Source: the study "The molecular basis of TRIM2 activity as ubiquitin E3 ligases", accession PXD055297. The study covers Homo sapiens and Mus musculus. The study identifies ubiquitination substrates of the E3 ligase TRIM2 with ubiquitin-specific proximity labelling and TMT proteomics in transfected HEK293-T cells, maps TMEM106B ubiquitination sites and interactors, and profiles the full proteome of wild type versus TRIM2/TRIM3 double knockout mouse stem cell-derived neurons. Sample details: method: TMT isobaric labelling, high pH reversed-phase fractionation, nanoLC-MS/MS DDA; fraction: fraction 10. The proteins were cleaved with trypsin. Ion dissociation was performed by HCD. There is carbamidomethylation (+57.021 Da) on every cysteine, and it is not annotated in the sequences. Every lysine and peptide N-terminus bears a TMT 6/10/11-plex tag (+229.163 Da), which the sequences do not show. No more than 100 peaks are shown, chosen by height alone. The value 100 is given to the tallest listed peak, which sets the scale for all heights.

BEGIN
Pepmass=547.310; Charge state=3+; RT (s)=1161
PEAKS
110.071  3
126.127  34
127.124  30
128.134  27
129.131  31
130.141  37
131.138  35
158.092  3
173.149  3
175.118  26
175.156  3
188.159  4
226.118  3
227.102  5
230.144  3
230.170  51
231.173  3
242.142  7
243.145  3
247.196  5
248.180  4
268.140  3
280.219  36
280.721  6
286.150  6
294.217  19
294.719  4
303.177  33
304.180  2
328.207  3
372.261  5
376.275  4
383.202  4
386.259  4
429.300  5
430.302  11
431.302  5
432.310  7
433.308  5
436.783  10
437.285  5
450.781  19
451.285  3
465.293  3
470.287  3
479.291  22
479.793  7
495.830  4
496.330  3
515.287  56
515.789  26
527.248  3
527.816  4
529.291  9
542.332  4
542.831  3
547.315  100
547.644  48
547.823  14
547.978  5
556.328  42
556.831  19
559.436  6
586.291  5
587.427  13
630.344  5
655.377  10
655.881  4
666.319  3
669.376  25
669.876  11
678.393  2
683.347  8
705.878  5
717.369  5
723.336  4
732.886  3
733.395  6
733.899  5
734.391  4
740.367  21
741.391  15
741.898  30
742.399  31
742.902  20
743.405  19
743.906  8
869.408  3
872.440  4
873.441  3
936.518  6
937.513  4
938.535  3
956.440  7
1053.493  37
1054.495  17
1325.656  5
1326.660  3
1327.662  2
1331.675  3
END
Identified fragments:
175.12  y1+ +R
303.18  y2+ +Q
586.29  y5+ +GPE
683.35  y6+ +P
740.37  y7+ +G
869.41  y8+ +E
956.44  y9+ +S
1053.49  y10+ +P
527.25  y10++
587.43  b1+ +K
294.22  b1++
386.26  b3++ +PS
450.78  b4++ +E
479.29  b5++ +G
527.82  b6++ +P
556.33  b7++ +G
669.38  b9++ +PE
158.09  y1-NH3+
286.15  y2-NH3+
666.32  y6-NH3+
723.34  y7-NH3+
470.29  b5-H2O++
559.44  a1+
227.10  int(PE)
230.17  intact tag
126.13  reporter ion
127.12  reporter ion
128.13  reporter ion
129.13  reporter ion
130.14  reporter ion
131.14  reporter ion
231.17  intact tag 13C
294.72  b1++ 13C
304.18  y2+ 13C
451.29  b4++ 13C
479.79  b5++ 13C
556.83  b7++ 13C
669.88  b9++ 13C
1054.50  y10+ 13C
Shortlist:
#1 KPSEGPGPEQR: 0.99
Formula: C65[13C]8H120N18[15N]2O22
Bonds covered: 9 of 10
Observed mass: 1638.908 Da
Residues whose order the peaks leave open: P8-E9